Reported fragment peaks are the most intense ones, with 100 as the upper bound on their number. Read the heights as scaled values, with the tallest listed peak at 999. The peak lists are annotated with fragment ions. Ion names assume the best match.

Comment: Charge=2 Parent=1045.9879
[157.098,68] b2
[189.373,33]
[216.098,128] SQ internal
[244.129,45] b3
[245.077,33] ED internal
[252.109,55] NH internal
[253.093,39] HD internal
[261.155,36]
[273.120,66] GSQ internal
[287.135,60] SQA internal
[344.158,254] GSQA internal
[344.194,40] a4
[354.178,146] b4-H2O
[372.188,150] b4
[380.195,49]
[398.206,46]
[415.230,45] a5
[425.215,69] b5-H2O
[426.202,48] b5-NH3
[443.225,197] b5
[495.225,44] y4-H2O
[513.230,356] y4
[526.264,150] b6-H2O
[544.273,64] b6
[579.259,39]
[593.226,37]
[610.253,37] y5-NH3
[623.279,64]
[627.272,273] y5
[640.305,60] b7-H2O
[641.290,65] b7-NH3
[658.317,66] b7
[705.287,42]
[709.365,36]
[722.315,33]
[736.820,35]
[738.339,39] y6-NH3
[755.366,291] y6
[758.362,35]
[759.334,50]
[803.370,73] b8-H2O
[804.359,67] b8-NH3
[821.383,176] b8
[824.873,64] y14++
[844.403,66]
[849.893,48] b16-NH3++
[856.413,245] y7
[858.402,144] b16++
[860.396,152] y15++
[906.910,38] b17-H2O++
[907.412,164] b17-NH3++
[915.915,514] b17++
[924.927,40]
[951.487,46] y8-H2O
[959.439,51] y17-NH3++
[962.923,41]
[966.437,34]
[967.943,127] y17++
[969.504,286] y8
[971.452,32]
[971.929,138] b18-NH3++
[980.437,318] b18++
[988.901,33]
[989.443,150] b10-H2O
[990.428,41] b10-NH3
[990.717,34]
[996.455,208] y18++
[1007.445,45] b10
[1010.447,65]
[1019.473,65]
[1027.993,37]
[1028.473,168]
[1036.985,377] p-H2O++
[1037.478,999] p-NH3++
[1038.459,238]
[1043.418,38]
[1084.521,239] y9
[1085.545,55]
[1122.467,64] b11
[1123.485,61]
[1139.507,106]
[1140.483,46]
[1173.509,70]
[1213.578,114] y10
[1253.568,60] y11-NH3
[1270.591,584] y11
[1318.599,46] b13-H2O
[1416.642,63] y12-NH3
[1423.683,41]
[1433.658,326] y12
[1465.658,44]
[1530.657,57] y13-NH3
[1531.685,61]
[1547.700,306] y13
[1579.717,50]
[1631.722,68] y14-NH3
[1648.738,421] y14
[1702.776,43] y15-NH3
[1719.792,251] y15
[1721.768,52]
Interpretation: VGSQATNYGEDLTKNHDEL (99%)
Elemental formula: C87H135N25O35
Precursor error: +2.9 ppm
Explained intensity: 83%
Protein: Reticulocalbin-1 (RCN1, Q15293)
Species: Homo sapiens
Precursor neutral mass: 2089.961 Da
Order taken from the database: none

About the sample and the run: The sample was prepared from Homo sapiens. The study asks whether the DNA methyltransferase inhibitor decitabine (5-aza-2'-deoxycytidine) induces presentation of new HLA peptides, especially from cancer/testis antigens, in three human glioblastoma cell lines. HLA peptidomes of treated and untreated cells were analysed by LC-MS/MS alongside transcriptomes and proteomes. Sample details: material: glioblastoma cell line cells. Fragmentation by HCD.